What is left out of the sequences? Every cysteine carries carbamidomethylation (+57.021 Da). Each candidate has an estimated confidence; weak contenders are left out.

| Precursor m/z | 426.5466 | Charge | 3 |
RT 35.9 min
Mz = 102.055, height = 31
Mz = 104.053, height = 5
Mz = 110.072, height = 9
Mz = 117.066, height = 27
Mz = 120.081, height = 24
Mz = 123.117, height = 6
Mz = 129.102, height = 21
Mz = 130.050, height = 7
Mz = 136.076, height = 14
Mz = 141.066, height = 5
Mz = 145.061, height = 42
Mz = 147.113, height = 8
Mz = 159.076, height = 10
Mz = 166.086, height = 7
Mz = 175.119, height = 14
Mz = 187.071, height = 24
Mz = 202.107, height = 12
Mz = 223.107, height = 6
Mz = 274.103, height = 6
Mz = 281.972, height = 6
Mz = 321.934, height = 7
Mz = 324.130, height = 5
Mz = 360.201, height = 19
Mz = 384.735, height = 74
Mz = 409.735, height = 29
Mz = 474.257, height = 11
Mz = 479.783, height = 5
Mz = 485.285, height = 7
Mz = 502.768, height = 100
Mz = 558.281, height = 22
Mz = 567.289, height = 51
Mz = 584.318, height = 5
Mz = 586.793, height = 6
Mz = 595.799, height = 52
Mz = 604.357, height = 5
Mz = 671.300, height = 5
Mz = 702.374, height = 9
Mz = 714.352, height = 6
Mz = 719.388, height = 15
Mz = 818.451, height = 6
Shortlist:
1. SGEGEVS[+27.9949]GLMRK	90%
Mods: formylation on S7
Theoretical neutral mass: 1276.6082 Da
Error: +7.7 ppm
Backbone bonds with an ion: 8 of 11
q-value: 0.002
Source protein: Transcription intermediary factor 1-beta (TRIM28, Q13263)
Position in protein: 473-484
Peak labels:
Mz = 102.055, height = 31, assignment = immonium E
Mz = 104.053, height = 5, assignment = immonium M
Mz = 110.072, height = 9, assignment = n/a
Mz = 117.066, height = 27, assignment = a2
Mz = 120.081, height = 24, assignment = n/a
Mz = 123.117, height = 6, assignment = n/a
Mz = 129.102, height = 21, assignment = y1-H2O
Mz = 130.050, height = 7, assignment = n/a
Mz = 136.076, height = 14, assignment = n/a
Mz = 141.066, height = 5, assignment = n/a
Mz = 145.061, height = 42, assignment = b2
Mz = 147.113, height = 8, assignment = y1
Mz = 159.076, height = 10, assignment = int(GE-CO)
Mz = 166.086, height = 7, assignment = n/a
Mz = 175.119, height = 14, assignment = n/a
Mz = 187.071, height = 24, assignment = int(GE)
Mz = 202.107, height = 12, assignment = n/a
Mz = 223.107, height = 6, assignment = n/a
Mz = 274.103, height = 6, assignment = b3
Mz = 281.972, height = 6, assignment = n/a
Mz = 321.934, height = 7, assignment = n/a
Mz = 324.130, height = 5, assignment = n/a
Mz = 360.201, height = 19, assignment = y6++
Mz = 384.735, height = 74, assignment = n/a
Mz = 409.735, height = 29, assignment = y7++
Mz = 474.257, height = 11, assignment = y8++
Mz = 479.783, height = 5, assignment = n/a
Mz = 485.285, height = 7, assignment = n/a
Mz = 502.768, height = 100, assignment = y9++
Mz = 558.281, height = 22, assignment = y10-H2O++
Mz = 567.289, height = 51, assignment = y10++
Mz = 584.318, height = 5, assignment = n/a
Mz = 586.793, height = 6, assignment = y11-H2O++
Mz = 595.799, height = 52, assignment = y11++
Mz = 604.357, height = 5, assignment = y5
Mz = 671.300, height = 5, assignment = n/a
Mz = 702.374, height = 9, assignment = y6-NH3
Mz = 714.352, height = 6, assignment = n/a
Mz = 719.388, height = 15, assignment = y6
Mz = 818.451, height = 6, assignment = y7

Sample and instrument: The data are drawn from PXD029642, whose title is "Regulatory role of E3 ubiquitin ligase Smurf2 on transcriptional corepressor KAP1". This one is from Homo sapiens. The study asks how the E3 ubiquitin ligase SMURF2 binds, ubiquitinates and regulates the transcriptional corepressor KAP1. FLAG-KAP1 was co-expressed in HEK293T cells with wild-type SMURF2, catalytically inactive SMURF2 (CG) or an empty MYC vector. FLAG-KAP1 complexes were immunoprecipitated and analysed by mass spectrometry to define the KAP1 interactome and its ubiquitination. Enzyme used for proteolysis: trypsin. The instrument was Q Exactive, and the fragmentation method was HCD.